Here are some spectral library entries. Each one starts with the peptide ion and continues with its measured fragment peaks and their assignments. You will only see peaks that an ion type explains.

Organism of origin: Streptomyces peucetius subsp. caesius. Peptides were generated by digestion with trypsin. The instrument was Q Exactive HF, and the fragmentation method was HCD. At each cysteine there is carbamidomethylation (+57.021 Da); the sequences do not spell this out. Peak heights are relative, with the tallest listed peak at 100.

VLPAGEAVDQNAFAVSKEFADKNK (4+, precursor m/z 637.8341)
185.165 : 100 <a2>
213.160 : 41 <b2>
226.119 : 48 <internal PAG>
244.130 : 20 <y2-NH3>
258.109 : 33 <internal AGE>
261.156 : 41 <y2>
290.149 : 13 <internal AFA>
355.162 : 43 <internal PAGE>
358.136 : 14 <internal DQN>
389.252 : 32 <y3>
405.213 : 12 <internal KEF>
426.196 : 70 <internal PAGEA>
429.176 : 15 <internal DQNA>
462.237 : 12 <internal FADK>
525.268 : 61 <y9-NH3²⁺>
533.784 : 16 <y9²⁺>
575.313 : 19 <y5>
618.834 : 37 <y11²⁺>
692.367 : 32 <y12²⁺>
722.383 : 17 <y6>
727.880 : 21 <y13²⁺>
776.394 : 13 <y14-NH3²⁺>
784.908 : 11 <y14²⁺>
851.428 : 20 <y7>
852.448 : 29 <b9>
1066.547 : 38 <y9>
1236.659 : 14 <y11>
Reliability: 0.99

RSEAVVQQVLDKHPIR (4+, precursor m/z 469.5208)
158.092 : 6 <y1-NH3>
175.119 : 62 <y1>
200.139 : 10 <internal VQ-CO>
201.124 : 26 <internal LD-CO>
228.134 : 11 <internal VQ>
229.117 : 8 <internal LD>
257.124 : 7 <internal QQ>
261.660 : 12 <y4²⁺>
321.684 : 9 <b6²⁺>
373.182 : 27 <b3>
383.222 : 6 <y6²⁺>
385.257 : 64 <y3>
416.225 : 13 <a4>
439.764 : 12 <y7²⁺>
444.220 : 63 <b4>
489.297 : 12 <y8²⁺>
515.293 : 46 <a5>
522.315 : 41 <y4>
543.290 : 100 <b5>
544.816 : 12 <y9-NH3²⁺>
608.846 : 18 <y10-NH3²⁺>
642.362 : 31 <b6>
650.410 : 28 <y5>
765.447 : 17 <y6>
878.519 : 17 <y7>
977.585 : 10 <y8>
Reliability: 0.99

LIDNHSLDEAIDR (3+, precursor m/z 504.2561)
110.072 : 49 <Imm-H>
112.087 : 11 <Imm-R-NH3>
158.093 : 14 <y1-NH3>
173.129 : 15 <internal SL-CO>
175.120 : 100 <y1>
199.181 : 56 <a2>
201.123 : 17 <internal SL>
225.098 : 7 <internal HS>
227.176 : 6 <b2>
290.146 : 9 <y2>
367.135 : 9 <internal DNH>
403.232 : 12 <y3>
452.226 : 6 <internal NHSL>
474.268 : 21 <y4>
519.255 : 8 <b9²⁺>
528.258 : 10 <y9²⁺>
585.291 : 9 <y10²⁺>
603.313 : 19 <y5>
633.794 : 5 <y11-H2O²⁺>
634.278 : 12 <y11-NH3²⁺>
642.800 : 14 <y11²⁺>
699.338 : 7 <y12²⁺>
718.341 : 22 <y6>
831.425 : 20 <y7>
918.454 : 39 <y8>
Reliability: 0.99